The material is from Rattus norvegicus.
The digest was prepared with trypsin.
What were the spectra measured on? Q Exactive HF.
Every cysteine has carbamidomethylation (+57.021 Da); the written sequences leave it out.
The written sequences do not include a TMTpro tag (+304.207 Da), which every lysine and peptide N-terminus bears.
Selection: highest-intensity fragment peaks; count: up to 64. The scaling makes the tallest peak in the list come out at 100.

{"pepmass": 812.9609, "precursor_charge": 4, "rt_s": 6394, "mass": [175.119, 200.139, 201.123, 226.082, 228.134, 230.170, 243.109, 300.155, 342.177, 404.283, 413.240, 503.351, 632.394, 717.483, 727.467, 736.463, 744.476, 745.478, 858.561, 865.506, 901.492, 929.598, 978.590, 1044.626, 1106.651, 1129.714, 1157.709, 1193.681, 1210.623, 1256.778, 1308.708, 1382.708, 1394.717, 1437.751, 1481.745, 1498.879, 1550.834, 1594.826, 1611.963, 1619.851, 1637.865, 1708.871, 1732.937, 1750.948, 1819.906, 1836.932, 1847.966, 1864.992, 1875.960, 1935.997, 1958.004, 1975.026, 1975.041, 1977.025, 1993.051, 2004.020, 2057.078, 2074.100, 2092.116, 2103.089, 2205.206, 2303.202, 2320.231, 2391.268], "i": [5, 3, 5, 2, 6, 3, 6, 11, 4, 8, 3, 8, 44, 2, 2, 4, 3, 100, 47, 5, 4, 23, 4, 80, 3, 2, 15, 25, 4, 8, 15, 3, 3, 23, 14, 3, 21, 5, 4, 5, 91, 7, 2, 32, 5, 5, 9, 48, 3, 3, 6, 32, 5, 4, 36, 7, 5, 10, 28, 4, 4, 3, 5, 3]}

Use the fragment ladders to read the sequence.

The precursor at m/z 812.9609 with charge 4+ has a neutral mass of 3247.814 Da.

y ions in order from the C-terminus, measured from water plus a proton (19.018):
y1 175.119: +156.101 = R
y3 736.463: +561.344 = tentatively E + K(+304.21), order unknown
y4 865.506: +129.043 = E
y5 978.590: +113.084 = L/I
y6 1106.651: +128.061 = Q
y7 1193.681: +87.030 = S
y8 1308.708: +115.027 = D
y9 1437.751: +129.043 = E
y10 1550.834: +113.083 = L/I
y11 1637.865: +87.031 = S
y12 1750.948: +113.083 = L/I
y13 1864.992: +114.044 = N
y14 1993.051: +128.059 = Q
y15 2092.116: +99.065 = V
y16 2205.206: +113.090 = L/I
y17 2320.231: +115.025 = D
y18 2391.268: +71.037 = A
What remains between the final y ion and the whole peptide (MH+)? 857.55 = a stretch of undetermined residues

b series, read from the N-terminus, starting from a proton (1.007):
b1 404.283: +403.276 = V with the terminal +304.21
b2 503.351: +99.068 = V
b3 632.394: +129.043 = E
b4 745.478: +113.084 = L/I
b5 858.561: +113.083 = L/I
b6 929.598: +71.037 = A
b7 1044.626: +115.028 = D
b8 1157.709: +113.083 = L/I
b9 1256.778: +99.069 = V
b11 1498.879: +242.101 = tentatively N + Q, order unknown
b12 1611.963: +113.084 = L/I

Combined: VVELLADLVQNLSLEDSQLE[561.344 Da]R. These steps give only the mass of each gap. I and L are not distinguished.

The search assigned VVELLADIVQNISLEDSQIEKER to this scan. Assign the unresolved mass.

Gap 561.344 -> K[TMTpro]E (561.345)
Whole peptide: calculated 3247.816 Da, measured 3247.814.

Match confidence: 99%
Fragment assignments:
- y(1), 175.12
- int VQ-CO, 200.14
- int IS, 201.12
- int VQ, 228.13
- int QN, 243.11
- int LAD, 300.16
- int VQN, 342.18
- b(1), 404.28
- int LLAD, 413.24
- b(2), 503.35
- b(3), 632.39
- a(4), 717.48
- b(4)-H2O, 727.47
- y(3), 736.46
- b(4), 745.48
- b(5), 858.56
- y(4), 865.51
- b(6), 929.60
- y(5), 978.59
- b(7), 1044.63
- y(6), 1106.65
- a(8), 1129.71
- b(8), 1157.71
- y(7), 1193.68
- b(9), 1256.78
- y(8), 1308.71
- y(9), 1437.75
- b(11), 1498.88
- y(10), 1550.83
- b(12), 1611.96
- y(11)-H2O, 1619.85
- y(11), 1637.87
- y(12)-H2O, 1732.94
- y(12), 1750.95
- y(13)-NH3, 1847.97
- y(13), 1864.99
- y(14)-H2O, 1975.04
- y(14), 1993.05
- y(15)-H2O, 2074.10
- y(15), 2092.12
- y(16), 2205.21
- y(17)-NH3, 2303.20
- y(17), 2320.23
- y(18), 2391.27